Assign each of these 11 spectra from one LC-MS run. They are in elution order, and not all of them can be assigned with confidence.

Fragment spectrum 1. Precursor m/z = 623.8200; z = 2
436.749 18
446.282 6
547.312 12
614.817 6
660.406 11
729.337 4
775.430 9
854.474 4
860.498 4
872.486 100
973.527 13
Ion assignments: y5+ = 547.312, y6+ = 660.406, y7+ = 775.430, y8+ = 872.486, y8++ = 436.749, y9+ = 973.527, y8-H2O+ = 854.474, precursor-H2O++ = 614.817
Likeliest peptide: GSETPDLTVATR
Certainty: 0.90
Calculated monoisotopic mass: 1245.6201 Da
Bonds covered: 5 of 11
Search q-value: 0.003
Termini: one end was not made by the enzyme
Residues whose order the peaks leave open: G1-E3, T8-R12

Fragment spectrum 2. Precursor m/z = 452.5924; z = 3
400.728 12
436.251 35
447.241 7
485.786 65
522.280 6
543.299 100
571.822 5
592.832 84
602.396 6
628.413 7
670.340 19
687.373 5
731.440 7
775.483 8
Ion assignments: y6+ = 687.373, y7++ = 400.728, y8++ = 436.251, y9++ = 485.786, y10++ = 543.299, y11++ = 592.832, y6-NH3+ = 670.340
Likeliest peptide: GLVDVAIGGNQRR as its M+1 isotope
Certainty: 0.99
Calculated monoisotopic mass: 1353.7477 Da
Bonds covered: 6 of 12
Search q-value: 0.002
Taxon: Arabidopsis thaliana
Residues whose order the peaks leave open: G1-L2, G8-R13

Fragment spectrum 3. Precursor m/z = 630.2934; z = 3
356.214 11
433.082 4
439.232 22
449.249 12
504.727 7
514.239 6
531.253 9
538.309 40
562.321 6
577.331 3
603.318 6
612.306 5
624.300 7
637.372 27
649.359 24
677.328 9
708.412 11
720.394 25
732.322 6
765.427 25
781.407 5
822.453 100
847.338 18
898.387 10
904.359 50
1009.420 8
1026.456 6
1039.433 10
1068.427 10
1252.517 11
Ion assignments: y3+ = 439.232, y4+ = 538.309, y5+ = 637.372, y6+ = 708.412, y7+ = 765.427, y8+ = 822.453, b5+ = 514.239, b7+ = 847.338, b8+ = 904.359, b12+ = 1252.517, precursor-H2O+++ = 624.300
Likeliest peptide: GRNDAW(+31.99)DGYGGAVVYTR
Certainty: 0.90
Calculated monoisotopic mass: 1887.8500 Da
Bonds covered: 9 of 16
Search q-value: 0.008
Residues whose order the peaks leave open: G1-A5, W6-D7, Y15-R17

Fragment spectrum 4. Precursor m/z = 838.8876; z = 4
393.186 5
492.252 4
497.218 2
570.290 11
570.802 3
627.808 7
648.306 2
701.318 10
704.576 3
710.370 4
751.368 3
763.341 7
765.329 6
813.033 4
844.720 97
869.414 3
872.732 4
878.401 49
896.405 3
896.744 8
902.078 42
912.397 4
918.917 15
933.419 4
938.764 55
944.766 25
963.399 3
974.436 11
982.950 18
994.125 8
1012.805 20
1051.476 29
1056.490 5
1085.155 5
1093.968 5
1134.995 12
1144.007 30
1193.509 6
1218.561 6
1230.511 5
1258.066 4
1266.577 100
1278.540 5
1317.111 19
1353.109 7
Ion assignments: y6+ = 710.370, y10++ = 570.290, y11++ = 627.808, y13++ = 765.329, y16++ = 918.917, y17++ = 982.950, y18++ = 1051.476, y18+++ = 701.318, y19+++ = 763.341, y21++ = 1266.577, y21+++ = 844.720, y22++ = 1317.111, y22+++ = 878.401, y23+++ = 902.078, y24+++ = 944.766, y26+++ = 1012.805, b6+ = 648.306, y17-NH3++ = 974.436, y21-NH3++ = 1258.066
Likeliest peptide: VSEGFQATPFWHQGHIC(+57.02)DDGRTDYAETVK as its M+1 isotope
Certainty: 0.90
Calculated monoisotopic mass: 3350.5051 Da
Bonds covered: 13 of 28
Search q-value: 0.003
Residues whose order the peaks leave open: V1-E3, G4-F5, P9-F10, G14-I16, C17-D18, G20-D23, Y24-K29

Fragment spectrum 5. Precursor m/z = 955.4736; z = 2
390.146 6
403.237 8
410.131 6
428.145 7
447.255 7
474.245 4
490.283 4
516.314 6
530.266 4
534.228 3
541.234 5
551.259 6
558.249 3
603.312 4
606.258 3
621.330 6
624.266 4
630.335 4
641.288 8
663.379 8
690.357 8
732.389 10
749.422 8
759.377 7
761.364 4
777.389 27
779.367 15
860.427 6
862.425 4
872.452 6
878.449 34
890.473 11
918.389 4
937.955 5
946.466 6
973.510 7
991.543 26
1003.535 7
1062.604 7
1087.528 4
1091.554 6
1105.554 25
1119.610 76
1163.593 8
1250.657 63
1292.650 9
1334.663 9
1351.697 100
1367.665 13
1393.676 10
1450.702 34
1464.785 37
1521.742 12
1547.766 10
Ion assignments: y4+ = 490.283, y5+ = 621.330, y6+ = 749.422, y7+ = 878.449, y8+ = 991.543, y9+ = 1062.604, y10+ = 1119.610, y11+ = 1250.657, y12+ = 1351.697, y13+ = 1464.785, b6+ = 558.249, b10+ = 918.389, y5-H2O+ = 603.312, y6-NH3+ = 732.389, y12-NH3+ = 1334.663, b5-NH3+ = 428.145, b6-NH3+ = 541.234, b7-H2O+ = 641.288, precursor-NH3++ = 946.466
Likeliest peptide: SNGGELTMGAIEKMELTK as its M+1 isotope
Certainty: 0.85
Calculated monoisotopic mass: 1907.9332 Da
Bonds covered: 10 of 17
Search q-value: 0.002
Residues whose order the peaks leave open: S1-E5, E15-K18

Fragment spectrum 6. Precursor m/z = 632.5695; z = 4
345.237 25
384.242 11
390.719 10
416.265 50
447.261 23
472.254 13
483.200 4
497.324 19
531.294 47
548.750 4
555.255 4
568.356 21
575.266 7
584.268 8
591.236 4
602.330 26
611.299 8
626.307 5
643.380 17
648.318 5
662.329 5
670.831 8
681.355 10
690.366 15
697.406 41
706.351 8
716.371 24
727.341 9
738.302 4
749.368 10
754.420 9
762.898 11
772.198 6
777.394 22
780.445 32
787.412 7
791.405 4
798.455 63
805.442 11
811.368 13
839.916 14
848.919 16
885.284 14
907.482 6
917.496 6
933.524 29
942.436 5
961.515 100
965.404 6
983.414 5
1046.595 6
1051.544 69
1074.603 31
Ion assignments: y4+ = 416.265, y5+ = 531.294, y6+ = 602.330, y7+ = 716.371, y8+ = 787.412, y10+ = 983.414, y11++ = 548.750, y12++ = 584.268, y15++ = 727.341, b3+ = 384.242, b4+ = 497.324, b5+ = 568.356, b6+ = 697.406, b7+ = 798.455, b8+ = 961.515, b9+ = 1074.603, y10-H2O+ = 965.404, y10-H2O++ = 483.200, y12-H2O++ = 575.266, b7-H2O+ = 780.445, b7-H2O++ = 390.719, b8-H2O++ = 472.254, a8+ = 933.524
Likeliest peptide: RVQLAETYLSQAALGDANADAIGR and an aluminium ion in place of three protons (+23.958 Da), position not fixed by the fragments
Certainty: 0.90

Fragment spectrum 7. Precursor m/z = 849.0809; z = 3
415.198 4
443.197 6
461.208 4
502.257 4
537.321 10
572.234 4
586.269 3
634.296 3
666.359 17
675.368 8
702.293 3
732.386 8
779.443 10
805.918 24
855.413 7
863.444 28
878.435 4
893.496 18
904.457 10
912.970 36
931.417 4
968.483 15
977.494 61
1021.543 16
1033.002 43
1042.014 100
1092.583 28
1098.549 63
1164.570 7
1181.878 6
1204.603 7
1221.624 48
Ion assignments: y4+ = 537.321, y5+ = 666.359, y6+ = 779.443, y7+ = 893.496, y8+ = 1021.543, y9+ = 1092.583, y10+ = 1221.624, y11++ = 675.368, y12++ = 732.386, y13++ = 805.918, y14++ = 863.444, y15++ = 912.970, y16++ = 977.494, y17++ = 1042.014, y18++ = 1098.549, b4+ = 461.208, y10-NH3+ = 1204.603, y15-NH3++ = 904.457, y16-H2O++ = 968.483, y17-H2O++ = 1033.002, b4-H2O+ = 443.197, b5-H2O+ = 572.234
Likeliest peptide: ESMLEEVDFNKEAQNIESFKR as its M+2 isotope
Certainty: 0.99
Calculated monoisotopic mass: 2542.2010 Da
Bonds covered: 15 of 20
Residues whose order the peaks leave open: E1-M3, S18-R21

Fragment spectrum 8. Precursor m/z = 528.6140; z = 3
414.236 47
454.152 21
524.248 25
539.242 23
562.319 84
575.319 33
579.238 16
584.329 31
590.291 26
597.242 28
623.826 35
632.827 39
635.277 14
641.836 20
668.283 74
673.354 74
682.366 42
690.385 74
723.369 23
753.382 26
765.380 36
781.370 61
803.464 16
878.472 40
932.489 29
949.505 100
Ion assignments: y5+ = 562.319, y6+ = 690.385, y7+ = 803.464, b6+ = 597.242, b7+ = 668.283, b8+ = 781.370, y6-NH3+ = 673.354, b6-H2O+ = 579.238
Likeliest peptide: SAVDSIALLQSNLTK with an aluminium ion in place of three protons (+23.958 Da); the site is not settled
Certainty: 0.40

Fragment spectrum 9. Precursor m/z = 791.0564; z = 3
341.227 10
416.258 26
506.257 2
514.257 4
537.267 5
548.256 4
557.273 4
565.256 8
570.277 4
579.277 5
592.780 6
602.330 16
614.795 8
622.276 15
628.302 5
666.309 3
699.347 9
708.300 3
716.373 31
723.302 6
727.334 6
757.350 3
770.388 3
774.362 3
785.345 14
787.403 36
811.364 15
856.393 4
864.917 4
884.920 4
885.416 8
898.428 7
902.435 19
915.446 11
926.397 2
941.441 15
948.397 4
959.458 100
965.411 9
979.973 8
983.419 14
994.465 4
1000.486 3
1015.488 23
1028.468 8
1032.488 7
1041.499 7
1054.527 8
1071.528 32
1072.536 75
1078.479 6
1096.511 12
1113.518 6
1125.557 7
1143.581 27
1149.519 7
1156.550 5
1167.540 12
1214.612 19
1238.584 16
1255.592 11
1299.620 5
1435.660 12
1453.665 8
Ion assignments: y4+ = 416.258, y6+ = 602.330, y7+ = 716.373, y8+ = 787.403, y9+ = 902.435, y10+ = 959.458, y11+ = 1072.536, y12+ = 1143.581, y13+ = 1214.612, b5+ = 565.256, b6+ = 666.309, b12+ = 1299.620, y5-NH3+ = 514.257, y7-NH3+ = 699.347, y8-NH3+ = 770.388, y9-NH3+ = 885.416, y10-H2O+ = 941.441, y11-H2O+ = 1054.527, y12-H2O+ = 1125.557, b7-H2O+ = 811.364, a5+ = 537.267
Likeliest peptide: VQLAETYLSQAALGDANADAIGR and an aluminium ion in place of three protons (+23.958 Da), position not fixed by the fragments
Certainty: 0.90

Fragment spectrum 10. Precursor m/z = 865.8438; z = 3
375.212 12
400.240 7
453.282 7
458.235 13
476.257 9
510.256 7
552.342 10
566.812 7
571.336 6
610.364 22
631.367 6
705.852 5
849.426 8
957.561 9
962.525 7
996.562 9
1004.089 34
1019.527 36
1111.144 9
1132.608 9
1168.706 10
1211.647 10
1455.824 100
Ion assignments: y8+ = 849.426, y10+ = 1019.527, y11+ = 1132.608, y11++ = 566.812, y14+ = 1455.824, y19++ = 1004.089, y21++ = 1111.144, b4+ = 476.257, b4-H2O+ = 458.235, b11-H2O++ = 610.364, internal-PNIK = 453.282
Likeliest peptide: NFLTLPNIKVPLILGIW(+31.99)GGKGQGK
Certainty: 0.35

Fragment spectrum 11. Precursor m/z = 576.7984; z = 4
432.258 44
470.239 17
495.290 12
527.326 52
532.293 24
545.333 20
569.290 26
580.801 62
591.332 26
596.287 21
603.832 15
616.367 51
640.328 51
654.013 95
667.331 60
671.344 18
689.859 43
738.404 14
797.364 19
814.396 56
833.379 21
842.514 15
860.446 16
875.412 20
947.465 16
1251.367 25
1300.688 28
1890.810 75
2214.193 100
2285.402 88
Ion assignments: y5+ = 569.290, y6+ = 640.328, y10++ = 532.293, b6+ = 596.287, b7+ = 667.331, b8+ = 814.396, y11-NH3++ = 580.801, b8-NH3+ = 797.364, internal-PPGAF = 470.239
Likeliest peptide: VNMPPGAFIAENPQVVALLDGK and an aluminium ion in place of three protons (+23.958 Da), position not fixed by the fragments
Certainty: 0.40

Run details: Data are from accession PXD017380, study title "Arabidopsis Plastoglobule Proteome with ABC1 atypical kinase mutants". The biological source of the sample is Arabidopsis thaliana. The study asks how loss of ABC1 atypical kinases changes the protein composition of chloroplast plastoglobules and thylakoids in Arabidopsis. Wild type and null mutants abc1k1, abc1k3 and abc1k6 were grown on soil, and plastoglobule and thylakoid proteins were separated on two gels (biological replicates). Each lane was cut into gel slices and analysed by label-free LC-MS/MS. The sample: strain: Col-0; time: 2.5 weeks growth; medium: soil, 16 hour photoperiod. The protease used was trypsin. Analysis was carried out on Q Exactive.